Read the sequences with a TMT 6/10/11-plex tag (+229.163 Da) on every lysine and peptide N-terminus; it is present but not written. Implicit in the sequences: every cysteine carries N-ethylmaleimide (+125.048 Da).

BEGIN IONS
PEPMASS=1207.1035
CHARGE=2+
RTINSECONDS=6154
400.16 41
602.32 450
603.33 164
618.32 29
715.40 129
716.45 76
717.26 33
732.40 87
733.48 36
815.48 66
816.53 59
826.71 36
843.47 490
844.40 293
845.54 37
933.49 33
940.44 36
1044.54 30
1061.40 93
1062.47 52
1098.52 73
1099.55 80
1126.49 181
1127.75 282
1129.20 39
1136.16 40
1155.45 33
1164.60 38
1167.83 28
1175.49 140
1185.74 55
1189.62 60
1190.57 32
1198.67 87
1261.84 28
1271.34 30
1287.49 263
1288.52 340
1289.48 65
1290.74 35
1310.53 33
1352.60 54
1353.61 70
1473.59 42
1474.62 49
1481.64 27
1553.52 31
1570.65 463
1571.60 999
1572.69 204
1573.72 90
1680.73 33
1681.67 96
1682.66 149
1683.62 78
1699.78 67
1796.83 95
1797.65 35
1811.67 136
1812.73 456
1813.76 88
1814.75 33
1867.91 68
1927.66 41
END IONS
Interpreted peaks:
618.32 → y5
933.49 → y8 +MAI
1061.40 → y9 +Q
1287.49 → y11 +PE
1473.59 → y12 +W
1570.65 → y13 +P
1811.67 → y15 +LQ
400.16 → b2 +GL
602.32 → b4 +SD
715.40 → b5 +L
843.47 → b6 +Q
940.44 → b7 +P
1126.49 → b8 +W
1352.60 → b10 +PE
1682.66 → b13 +QMA
1553.52 → y13-NH3
1680.73 → y14-H2O
1681.67 → y14-NH3
815.48 → a6
1098.52 → a8
603.33 → b4 isotope
716.45 → b5 isotope
844.40 → b6 isotope
1062.47 → y9 isotope
1683.62 → b13 isotope
Proposed peptide: GLSDLQPWPEQMAIACGSR 0.99
Monoisotopic mass: 2412.1769 Da | Mass error: +6.4 ppm | Explained intensity: 46% | Cleavages seen: 10 of 18 | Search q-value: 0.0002 | Taxon: Mus musculus

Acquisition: Organism(s): Mus musculus. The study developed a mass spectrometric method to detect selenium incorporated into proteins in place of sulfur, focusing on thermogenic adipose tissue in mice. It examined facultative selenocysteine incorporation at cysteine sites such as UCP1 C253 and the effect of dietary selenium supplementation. Protease used: trypsin. For these measurements the instrument was LTQ Orbitrap Velos and fragmentation was done by CID. Fragment masses are of low resolution, good to about 0.5 m/z.